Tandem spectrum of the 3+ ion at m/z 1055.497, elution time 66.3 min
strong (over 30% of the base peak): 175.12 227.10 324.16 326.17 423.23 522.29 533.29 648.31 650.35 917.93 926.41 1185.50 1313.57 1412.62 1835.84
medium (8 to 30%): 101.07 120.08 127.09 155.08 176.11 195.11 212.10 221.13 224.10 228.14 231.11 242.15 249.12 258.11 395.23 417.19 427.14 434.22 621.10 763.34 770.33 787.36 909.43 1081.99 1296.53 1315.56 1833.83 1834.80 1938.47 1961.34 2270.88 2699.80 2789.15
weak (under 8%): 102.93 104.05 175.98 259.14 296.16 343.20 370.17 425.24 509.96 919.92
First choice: FTLQEDAVGPGSQPPEVVQMQYDDVMQR
Match confidence: 90%
PTMs: none; Elemental formula: C136H210N36O47S2; Cleavages seen: 11 of 27; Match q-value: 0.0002; Protein match: Factor H binding protein B domain-containing protein (FUT82_07525, A0AAE6M6S1); Measured neutral mass: 3163.469 Da; Stretches of unproven order: F1-T2, L3-Q13, P14-V17, M20-Q21, M26-Q27
Marked peaks:
175.12: y1
434.22: y3
533.29: y4
648.31: y5
763.34: y6
926.41: y7
1185.50: y9
1313.57: y10
1412.62: y11
917.93: y15^2
249.12: b2
417.19: y3-NH3
1296.53: y10-NH3
909.43: y15-NH3^2
231.11: b2-H2O
787.36: b7-H2O
221.13: a2
127.09: internal GP-CO
155.08: internal GP
195.11: internal PP
212.10: internal GPG
227.10: internal PE
228.14: internal VQ
242.15: internal LQ
258.11: internal QE
324.16: internal PPE
326.17: internal PEV
343.20: internal TLQ
370.17: internal PGSQ
423.23: internal PPEV
425.24: internal PEVV
522.29: internal PPEVV
650.35: internal PPEVVQ
101.07: immonium Q
104.05: immonium M
120.08: immonium F

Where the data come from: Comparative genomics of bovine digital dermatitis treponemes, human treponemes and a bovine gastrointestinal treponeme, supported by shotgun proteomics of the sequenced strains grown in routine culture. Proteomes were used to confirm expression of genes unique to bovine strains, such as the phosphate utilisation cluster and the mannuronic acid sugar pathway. Sample conditions: material: cell pellet. Digestion of the proteins employed trypsin. The peptides were measured on Q Exactive.